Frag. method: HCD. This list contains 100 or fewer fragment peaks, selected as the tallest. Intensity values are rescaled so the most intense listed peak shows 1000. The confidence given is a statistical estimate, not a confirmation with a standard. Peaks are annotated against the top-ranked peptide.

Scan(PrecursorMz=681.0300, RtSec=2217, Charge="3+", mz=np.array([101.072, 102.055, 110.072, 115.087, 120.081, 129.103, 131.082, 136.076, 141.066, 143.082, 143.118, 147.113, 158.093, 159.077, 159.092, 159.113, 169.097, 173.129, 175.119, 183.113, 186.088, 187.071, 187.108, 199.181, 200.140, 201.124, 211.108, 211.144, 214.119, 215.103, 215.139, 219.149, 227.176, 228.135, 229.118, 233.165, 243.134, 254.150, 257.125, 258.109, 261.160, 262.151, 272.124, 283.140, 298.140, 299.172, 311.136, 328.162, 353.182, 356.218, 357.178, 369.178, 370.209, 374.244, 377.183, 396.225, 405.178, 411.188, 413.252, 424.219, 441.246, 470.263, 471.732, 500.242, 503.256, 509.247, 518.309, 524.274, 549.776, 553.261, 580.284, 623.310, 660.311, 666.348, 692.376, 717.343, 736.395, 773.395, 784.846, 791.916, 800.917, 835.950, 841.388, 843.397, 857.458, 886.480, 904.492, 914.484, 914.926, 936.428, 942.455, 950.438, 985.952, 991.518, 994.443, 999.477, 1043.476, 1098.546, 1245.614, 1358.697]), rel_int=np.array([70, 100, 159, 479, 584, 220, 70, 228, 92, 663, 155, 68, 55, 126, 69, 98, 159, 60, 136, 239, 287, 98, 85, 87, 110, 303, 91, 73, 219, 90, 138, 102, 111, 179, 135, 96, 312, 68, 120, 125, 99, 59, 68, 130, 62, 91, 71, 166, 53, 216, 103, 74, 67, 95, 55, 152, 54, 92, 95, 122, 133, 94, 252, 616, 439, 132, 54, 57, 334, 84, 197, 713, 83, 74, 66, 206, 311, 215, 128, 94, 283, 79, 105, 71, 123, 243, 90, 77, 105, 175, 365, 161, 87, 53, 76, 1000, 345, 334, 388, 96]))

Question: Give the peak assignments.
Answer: 175.12 = y1 +R; 509.25 = y4 +GNY; 580.28 = y5 +A; 717.34 = y6 +H; 942.46 = y8 +PQ; 471.73 = y8^2; 999.48 = y9 +G; 500.24 = y9^2; 1098.55 = y10 +V; 549.78 = y10^2; 1245.61 = y11 +F; 623.31 = y11^2; 1358.70 = y12 +I; 736.40 = y13^2 +L; 800.92 = y14^2 +E; 857.46 = y15^2 +L; 914.48 = y16^2 +N; 143.08 = b2 +AA; 214.12 = b3 +A; 328.16 = b4 +N; 441.25 = b5 +L; 158.09 = y1-NH3; 791.92 = y14-H2O^2; 311.14 = b4-NH3; 424.22 = b5-NH3; 553.26 = b6-NH3; 666.35 = b7-NH3; 115.09 = a2; 413.25 = a5; 186.09 = int AN; 199.18 = int LI-CO; 200.14 = int NL-CO; 215.14 = int LE-CO; 227.18 = int LI; 228.14 = int NL; 233.17 = int IF-CO; 243.13 = int LE; 254.15 = int VGP; 257.13 = int AAN; 261.16 = int IF; 283.14 = int GPQ; 299.17 = int ANL; 356.22 = int LEL; 357.18 = int NLE; 370.21 = int AANL; 374.24 = int LIF; 470.26 = int NLEL; 101.07 = Q immonium; 102.06 = E immonium; 110.07 = H immonium; 120.08 = F immonium; 136.08 = Y immonium

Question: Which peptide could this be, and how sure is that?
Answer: AAANLELIFVGPQHAGNYR (confidence 0.99)

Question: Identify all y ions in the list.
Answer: y1, y4, y5, y6, y8, y9, y10, y11, y12, y13, y14, y15 and y16.

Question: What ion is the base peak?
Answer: At m/z 999.477 the ion is y9, which denotes the last 9 residues (GPQHAGNYR), charge 1+.